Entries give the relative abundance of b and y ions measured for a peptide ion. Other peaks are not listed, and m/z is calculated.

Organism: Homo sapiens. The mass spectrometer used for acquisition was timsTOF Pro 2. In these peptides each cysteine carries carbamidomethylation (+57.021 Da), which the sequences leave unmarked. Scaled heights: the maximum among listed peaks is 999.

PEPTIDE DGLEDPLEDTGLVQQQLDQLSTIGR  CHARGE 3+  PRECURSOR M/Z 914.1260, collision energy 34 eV
BEGIN PEAKS
232.14  572 <y2>
345.22  804 <y3>
415.18  487 <b4>
446.27  926 <y4>
530.21  841 <b5>
533.30  536 <y5>
629.84  828 <y11++>
646.39  512 <y6>
693.87  877 <y12++>
743.40  999 <y13++>
774.45  633 <y7>
799.95  658 <y14++>
869.39  828 <b8>
889.47  439 <y8>
936.49  548 <y17++>
984.42  475 <b9>
1001.02  402 <y18++>
1002.56  938 <y9>
1106.08  268 <y20++>
1130.62  852 <y10>
1142.48  304 <b11>
1255.57  122 <b12>
END PEAKS

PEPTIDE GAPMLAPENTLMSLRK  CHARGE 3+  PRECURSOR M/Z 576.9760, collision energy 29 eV
BEGIN PEAKS
226.12  261 <b3>
303.21  244 <y2>
357.16  178 <b4>
374.23  188 <y6++>
416.30  254 <y3>
424.75  261 <y7++>
470.24  77 <b5>
481.78  139 <y8++>
503.33  254 <y4>
541.28  275 <b6>
594.82  724 <y10++>
630.34  265 <y11++>
634.37  668 <y5>
686.88  999 <y12++>
747.45  265 <y6>
752.40  529 <y13++>
800.93  240 <y14++>
848.50  484 <y7>
962.55  104 <y8>
1091.59  143 <y9>
1188.64  188 <y10>
END PEAKS

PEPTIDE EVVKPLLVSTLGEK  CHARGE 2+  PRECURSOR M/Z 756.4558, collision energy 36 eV
BEGIN PEAKS
229.12  690 <b2>
328.19  797 <b3>
333.18  761 <y3>
446.26  309 <y4>
456.28  500 <b4>
547.31  392 <y5>
553.33  285 <b5>
634.34  809 <y6>
666.42  928 <b6>
733.41  725 <y7>
779.50  333 <b7>
846.49  369 <y8>
878.57  785 <b8>
959.58  166 <y9>
965.60  333 <b9>
1056.63  999 <y10>
1066.65  369 <b10>
1184.72  297 <y11>
1283.79  119 <y12>
1365.80  428 <b13>
END PEAKS

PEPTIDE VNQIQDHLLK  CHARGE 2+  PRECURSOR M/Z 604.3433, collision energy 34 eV
BEGIN PEAKS
214.12  335 <b2>
342.18  348 <b3>
373.28  430 <y3>
455.26  550 <b4>
510.34  765 <y4>
583.32  291 <b5>
625.37  329 <y5>
698.35  63 <b6>
753.43  999 <y6>
835.41  196 <b7>
866.51  600 <y7>
948.49  70 <b8>
994.57  430 <y8>
1061.57  76 <b9>
1108.61  63 <y9>
END PEAKS

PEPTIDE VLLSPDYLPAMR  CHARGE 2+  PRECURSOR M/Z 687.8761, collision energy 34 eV
BEGIN PEAKS
213.16  242 <b2>
326.24  515 <b3>
377.20  89 <y3>
413.28  437 <b4>
474.25  403 <y4>
587.33  537 <y5>
750.40  189 <y6>
788.42  109 <b7>
865.42  173 <y7>
901.50  114 <b8>
962.48  999 <y8>
1049.51  303 <y9>
1162.59  300 <y10>
1275.68  92 <y11>
END PEAKS

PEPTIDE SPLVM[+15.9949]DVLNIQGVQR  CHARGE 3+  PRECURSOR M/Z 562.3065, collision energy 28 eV
BEGIN PEAKS
298.18  333 <b3>
303.18  178 <y2>
402.25  713 <y3>
459.27  999 <y4>
464.27  380 <y8++>
587.33  333 <y5>
659.31  349 <b6>
694.37  271 <y12++>
700.41  480 <y6>
758.38  372 <b7>
814.45  465 <y7>
871.46  294 <b8>
927.54  163 <y8>
985.50  658 <b9>
END PEAKS

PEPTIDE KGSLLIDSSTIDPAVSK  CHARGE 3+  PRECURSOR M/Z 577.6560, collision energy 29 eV
BEGIN PEAKS
234.14  223 <y2>
333.21  134 <y3>
364.22  267 <b7++>
386.24  206 <b4>
404.25  114 <y4>
459.25  144 <y9++>
499.32  482 <b5>
501.30  879 <y5>
612.41  359 <b6>
616.33  999 <y6>
664.36  234 <b13++>
727.43  422 <b7>
729.41  438 <y7>
749.41  153 <b15++>
814.47  188 <b8>
830.46  269 <y8>
901.50  102 <b9>
917.49  153 <y9>
1002.55  304 <b10>
1004.53  144 <y10>
1119.55  60 <y11>
1230.66  137 <b12>
END PEAKS

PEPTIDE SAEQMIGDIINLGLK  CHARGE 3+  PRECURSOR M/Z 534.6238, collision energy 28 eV
BEGIN PEAKS
329.22  753 <y6++>
416.18  712 <b4>
430.30  890 <y4>
544.35  684 <y5>
547.22  150 <b5>
657.43  999 <y6>
660.30  698 <b6>
770.51  903 <y7>
832.35  342 <b8>
942.56  766 <y9>
END PEAKS

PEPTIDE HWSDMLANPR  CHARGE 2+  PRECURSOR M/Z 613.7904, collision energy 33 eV
BEGIN PEAKS
272.17  94 <y2>
324.15  482 <b2>
386.21  180 <y3>
411.18  133 <b3>
457.25  222 <y4>
526.20  117 <b4>
570.34  128 <y5>
657.24  146 <b5>
701.38  248 <y6>
770.33  183 <b6>
816.40  29 <y7>
841.37  170 <b7>
903.44  999 <y8>
955.41  104 <b8>
1089.51  81 <y9>
END PEAKS

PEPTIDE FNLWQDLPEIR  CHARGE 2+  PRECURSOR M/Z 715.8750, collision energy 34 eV
BEGIN PEAKS
262.12  523 <b2>
375.20  536 <b3>
514.30  722 <y4>
561.28  199 <b4>
627.38  331 <y5>
689.34  361 <b5>
742.41  439 <y6>
804.37  313 <b6>
870.47  999 <y7>
917.45  313 <b7>
1014.50  493 <b8>
1056.55  138 <y8>
1169.63  307 <y9>
1283.67  144 <y10>
END PEAKS

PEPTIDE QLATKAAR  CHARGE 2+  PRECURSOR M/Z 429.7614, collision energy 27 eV
BEGIN PEAKS
313.19  59 <b3>
317.19  464 <y3>
445.29  508 <y4>
546.34  486 <y5>
613.37  216 <b6>
617.37  999 <y6>
730.46  211 <y7>
END PEAKS

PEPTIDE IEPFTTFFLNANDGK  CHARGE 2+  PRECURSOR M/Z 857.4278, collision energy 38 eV
BEGIN PEAKS
243.13  797 <b2>
433.20  403 <y4>
487.26  442 <b4>
504.24  442 <y5>
588.30  451 <b5>
618.28  355 <y6>
689.35  586 <b6>
731.37  605 <y7>
836.42  471 <b7>
878.44  432 <y8>
983.49  403 <b8>
1025.51  999 <y9>
1126.55  307 <y10>
1227.60  768 <y11>
1281.65  250 <b11>
1374.67  298 <y12>
1471.72  221 <y13>
END PEAKS

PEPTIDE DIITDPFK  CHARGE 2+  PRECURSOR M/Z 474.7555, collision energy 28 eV
BEGIN PEAKS
229.12  120 <b2>
342.20  73 <b3>
391.23  90 <y3>
443.25  90 <b4>
558.28  127 <b5>
607.31  559 <y5>
720.39  999 <y6>
833.48  101 <y7>
END PEAKS